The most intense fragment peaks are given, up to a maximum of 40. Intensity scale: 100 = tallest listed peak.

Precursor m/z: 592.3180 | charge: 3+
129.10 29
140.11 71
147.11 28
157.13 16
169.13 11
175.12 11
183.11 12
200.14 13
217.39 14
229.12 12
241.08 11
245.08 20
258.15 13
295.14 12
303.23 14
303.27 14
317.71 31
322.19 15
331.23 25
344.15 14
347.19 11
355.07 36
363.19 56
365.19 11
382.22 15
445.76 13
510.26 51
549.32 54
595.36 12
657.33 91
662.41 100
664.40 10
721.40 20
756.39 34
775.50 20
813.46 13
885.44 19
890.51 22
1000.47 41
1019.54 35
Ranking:
1) NIHK(prop)LLDEVFFSEK (90%)
PTMs: propionylation on K4
Calculated monoisotopic mass: 1773.9301 Da
Precursor error: +1.1 ppm
Matched intensity: 63%
Bonds covered: 10 of 13
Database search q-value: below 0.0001
Explained peaks: 129.10: y1-H2O, 147.11: y1, 200.14: a2, 229.12: int. LD, 245.08: int. DE, 258.15: y2-H2O, 295.14: int. FF, 322.19: int. HK(prop), 344.15: int. DEV, 347.19: b3-H2O, 363.19: y3, 365.19: b3, 445.76: b7²⁺, 510.26: y4, 549.32: b4, 657.33: y5, 662.41: b5, 756.39: y6, 885.44: y7, 890.51: b7, 1000.47: y8

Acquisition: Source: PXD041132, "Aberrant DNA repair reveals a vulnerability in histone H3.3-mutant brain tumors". Organism of origin: Homo sapiens. Experimental condition: strain: U2OS; material: cells (histone gel bands from total extract). Protein digestion was performed with trypsin. Fragmentation was carried out by HCD, with Q Exactive HF as the instrument.